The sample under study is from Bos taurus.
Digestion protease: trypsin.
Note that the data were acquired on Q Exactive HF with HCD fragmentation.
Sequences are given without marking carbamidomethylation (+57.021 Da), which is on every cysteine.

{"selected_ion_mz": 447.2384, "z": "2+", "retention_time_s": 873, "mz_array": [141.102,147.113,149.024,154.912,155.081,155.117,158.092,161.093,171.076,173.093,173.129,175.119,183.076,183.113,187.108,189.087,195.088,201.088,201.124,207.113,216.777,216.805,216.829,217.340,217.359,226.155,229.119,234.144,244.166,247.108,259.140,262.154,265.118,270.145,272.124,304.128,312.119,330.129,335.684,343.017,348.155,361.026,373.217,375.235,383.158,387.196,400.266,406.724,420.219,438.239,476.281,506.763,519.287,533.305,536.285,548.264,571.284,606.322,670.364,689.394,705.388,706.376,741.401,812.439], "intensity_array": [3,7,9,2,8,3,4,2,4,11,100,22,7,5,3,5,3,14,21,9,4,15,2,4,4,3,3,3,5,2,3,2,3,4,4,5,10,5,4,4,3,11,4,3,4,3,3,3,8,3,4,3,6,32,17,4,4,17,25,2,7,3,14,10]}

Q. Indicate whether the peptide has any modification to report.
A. The answer is no.

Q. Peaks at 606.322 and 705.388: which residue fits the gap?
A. Observed 99.066, residue mass 99.068, matched to valine (V).

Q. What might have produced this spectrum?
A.
  STVSVSASR - 0.99

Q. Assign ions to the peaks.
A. 175.119 [y1], 606.322 [y6], 420.219 [y4], 705.388 [y7], 519.287 [y5], 189.087 [b2], 171.076 [b2-18], 158.092 [y1-17], 270.145 [b3-18], 161.093 [a2], 262.154 [y2]

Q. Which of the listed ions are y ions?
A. y1, y2, y4, y5, y6 and y7.

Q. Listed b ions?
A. b2.

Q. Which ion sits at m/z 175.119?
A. m/z 175.119 is due to y1, that is, the last residue (R), charge 1+.